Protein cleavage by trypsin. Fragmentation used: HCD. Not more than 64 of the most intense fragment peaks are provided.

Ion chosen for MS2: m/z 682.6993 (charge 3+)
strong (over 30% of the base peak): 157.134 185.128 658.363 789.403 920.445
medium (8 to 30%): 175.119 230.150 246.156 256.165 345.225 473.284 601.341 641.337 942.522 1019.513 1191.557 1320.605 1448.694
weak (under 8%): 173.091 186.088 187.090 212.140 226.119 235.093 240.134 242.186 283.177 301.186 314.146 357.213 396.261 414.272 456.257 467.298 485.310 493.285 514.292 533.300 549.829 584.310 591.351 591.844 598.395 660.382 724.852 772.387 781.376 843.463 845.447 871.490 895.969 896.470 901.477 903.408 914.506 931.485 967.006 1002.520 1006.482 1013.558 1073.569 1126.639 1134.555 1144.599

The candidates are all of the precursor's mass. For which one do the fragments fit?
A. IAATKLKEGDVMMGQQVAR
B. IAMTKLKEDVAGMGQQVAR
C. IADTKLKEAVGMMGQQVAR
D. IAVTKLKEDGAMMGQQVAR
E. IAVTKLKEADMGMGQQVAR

A. The b and y ion matches total 24 for A, 10 for B, 12 for C, 12 for D and 10 for E.

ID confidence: very strong
Fragment ions:
ion	m/z
y1	175.119
y2	246.156
y3	345.225
y4	473.284
y5	601.341
y6	658.363
y7	789.403
y8	920.445
y9	1019.513
y11	1191.557
y12	1320.605
y13	1448.694
y13 2+	724.852
y15 2+	845.447
y16 2+	895.969
y17 2+	931.485
y18 2+	967.006
b2	185.128
b3	256.165
b4	357.213
b5	485.310
b6	598.395
b10 2+	514.292
b11	1126.639
y4-NH3	456.257
y5-NH3	584.310
y6-NH3	641.337
y8-NH3	903.408
b5-H2O	467.298
a2	157.134
internal AT	173.091
internal GQ	186.088
internal TK-H2O	212.140
internal TK	230.150
internal KL	242.186
internal ATK-H2O	283.177
internal ATK	301.186
internal GQQ	314.146
internal ATKL	414.272
y16 2+ M+1	896.470